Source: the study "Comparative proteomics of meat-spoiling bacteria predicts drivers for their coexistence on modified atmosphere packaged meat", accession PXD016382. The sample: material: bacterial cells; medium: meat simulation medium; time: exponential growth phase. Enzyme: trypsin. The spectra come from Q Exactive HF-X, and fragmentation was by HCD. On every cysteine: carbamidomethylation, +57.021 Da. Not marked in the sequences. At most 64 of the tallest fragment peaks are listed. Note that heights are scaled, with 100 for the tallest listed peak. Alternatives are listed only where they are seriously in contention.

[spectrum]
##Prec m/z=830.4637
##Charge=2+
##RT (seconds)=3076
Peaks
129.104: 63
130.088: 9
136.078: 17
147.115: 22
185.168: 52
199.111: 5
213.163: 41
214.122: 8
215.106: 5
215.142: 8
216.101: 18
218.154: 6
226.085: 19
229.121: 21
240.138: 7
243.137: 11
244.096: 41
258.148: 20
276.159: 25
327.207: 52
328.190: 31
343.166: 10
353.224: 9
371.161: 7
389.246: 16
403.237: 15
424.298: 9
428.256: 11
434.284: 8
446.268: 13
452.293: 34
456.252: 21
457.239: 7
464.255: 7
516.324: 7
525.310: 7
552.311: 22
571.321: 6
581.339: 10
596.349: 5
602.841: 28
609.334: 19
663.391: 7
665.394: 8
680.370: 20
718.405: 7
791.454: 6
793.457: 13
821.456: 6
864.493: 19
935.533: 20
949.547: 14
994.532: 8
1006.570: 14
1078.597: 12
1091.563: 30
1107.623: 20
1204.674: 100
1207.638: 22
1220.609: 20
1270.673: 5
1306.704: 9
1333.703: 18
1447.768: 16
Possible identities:
1. IVNEPTAAALAYGIEK	0.99
Modifications: none; Formula: C75H122N18O24; Monoisotopic mass: 1658.8879 Da; Bond coverage: 14 of 15; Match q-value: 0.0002; From protein: Chaperone protein DnaK (dnaK, A0A1D2KP24); Position in protein: 142-157; Neutral mass: 1658.913 Da; Order not shown by the fragments: I1-V2
Interpreted peaks: y1-18 at 129.104 | y1-17 at 130.088 | imm(Y) at 136.078 | y1 at 147.115 | a2 at 185.168 | internal PT at 199.111 | b2 at 213.163 | internal VN at 214.122 | internal IE-28 at 215.142 | internal NE-28 at 216.101 | internal NE-18 at 226.085 | internal IE at 243.137 | internal NE at 244.096 | y2-18 at 258.148 | y2 at 276.159 | b3 at 327.207 | internal VNE at 343.166 | y3 at 389.246 | y4-18 at 428.256 | y4 at 446.268 | b4 at 456.252 | internal PTAAAL at 525.310 | y12^2+ at 602.841 | y5 at 609.334 | y6 at 680.370 | y7 at 793.457 | parent-18^2+ at 821.456 | y8 at 864.493 | y9 at 935.533 | y10 at 1006.570 | y11 at 1107.623 | y12 at 1204.674 | y14 at 1447.768